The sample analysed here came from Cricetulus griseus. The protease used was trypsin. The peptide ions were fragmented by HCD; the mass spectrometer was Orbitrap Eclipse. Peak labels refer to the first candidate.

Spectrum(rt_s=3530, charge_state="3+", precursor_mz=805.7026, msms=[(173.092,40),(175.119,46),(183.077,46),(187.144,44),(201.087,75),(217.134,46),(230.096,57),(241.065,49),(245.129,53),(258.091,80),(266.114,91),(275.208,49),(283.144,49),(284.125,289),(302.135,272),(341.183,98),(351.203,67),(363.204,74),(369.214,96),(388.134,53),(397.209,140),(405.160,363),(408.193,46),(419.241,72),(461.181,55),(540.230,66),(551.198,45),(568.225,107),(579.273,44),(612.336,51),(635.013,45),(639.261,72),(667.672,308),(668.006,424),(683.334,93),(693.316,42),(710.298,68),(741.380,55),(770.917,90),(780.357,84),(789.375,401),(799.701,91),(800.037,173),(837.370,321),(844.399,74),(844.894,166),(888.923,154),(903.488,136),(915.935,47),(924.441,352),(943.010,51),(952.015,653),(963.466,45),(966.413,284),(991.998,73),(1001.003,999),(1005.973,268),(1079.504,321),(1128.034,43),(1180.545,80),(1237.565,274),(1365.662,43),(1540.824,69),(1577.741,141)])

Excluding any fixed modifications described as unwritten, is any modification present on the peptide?
Yes, specifically carbamidomethylation on C1 and carbamidomethylation on C18.

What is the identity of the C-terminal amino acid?
Residue: arginine (R).

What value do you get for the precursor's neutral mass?
2414.086 Da, where the mass equals 3 times (m/z − 1.00728).

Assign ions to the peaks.
175.119 y1
217.134 internal-PF-CO
230.096 a2
245.129 internal-PF
258.091 b2
341.183 internal-PDK
405.160 b3
408.193 internal-PFY
419.241 y3
540.230 a4
568.225 b4
579.273 y4
612.336 internal-PDKGTL
639.261 b5
683.334 y12²⁺
693.316 y5
710.298 b6
789.375 y14²⁺
799.701 p-H2O³⁺
800.037 p-H2O³⁺ M+1
837.370 y7
844.399 y15-H2O²⁺
844.894 y15-NH3²⁺
888.923 y16²⁺
915.935 y17-NH3²⁺
924.441 y17²⁺
966.413 y8
1005.973 y18²⁺
1079.504 y9
1128.034 y20²⁺
1180.545 y10
1237.565 y11
1365.662 y12
1577.741 y14

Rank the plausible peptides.
  C(cam)PFYAAQPDKGTLEGSNC(cam)PFR (confident)

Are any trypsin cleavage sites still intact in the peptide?
1 altogether: after K10.

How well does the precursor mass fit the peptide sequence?
By calculation the m/z is 805.7001, which means an error of +3.2 ppm.

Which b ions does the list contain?
b2, b3, b4, b5 and b6.